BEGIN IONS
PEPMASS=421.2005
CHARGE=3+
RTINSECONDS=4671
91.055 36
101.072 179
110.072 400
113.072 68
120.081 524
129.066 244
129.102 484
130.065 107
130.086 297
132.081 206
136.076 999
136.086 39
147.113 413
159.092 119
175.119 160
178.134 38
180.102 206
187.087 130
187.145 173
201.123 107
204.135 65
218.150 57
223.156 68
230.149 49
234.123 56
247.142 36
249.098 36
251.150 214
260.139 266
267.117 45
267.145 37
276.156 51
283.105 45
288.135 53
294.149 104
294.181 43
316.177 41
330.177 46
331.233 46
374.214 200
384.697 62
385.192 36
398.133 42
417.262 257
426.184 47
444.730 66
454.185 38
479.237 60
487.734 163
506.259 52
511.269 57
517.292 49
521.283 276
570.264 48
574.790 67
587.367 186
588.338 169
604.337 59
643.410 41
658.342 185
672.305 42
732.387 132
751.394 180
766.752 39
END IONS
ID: TWGMQHFAQR
Certainty: 95%
Formula: C56H80N18O14S; Calculated mass: 1260.5822 Da; Cleavages seen: 5 of 9; Taxon: Helicobacter pylori
Labelled peaks: 120.081 imm F, 110.072 imm H, 521.283 y4, 260.139 a2, 374.214 y3, 658.342 y5, 101.072 imm Q, 487.734 y8++, 175.119 y1, 159.092 imm W, 288.135 b2, 454.185 int. GMQH, 385.192 y6-NH3++
Looks chimeric with: LM[+15.9949]LHYAGELAK [z=3] - 147.113 y1, 218.150 y2, 331.233 y3, 511.269 b4, 588.338 y6, 751.394 y7

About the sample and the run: Conditions of this sample: organism: Helicobacter pylori. The digesting enzyme was trypsin.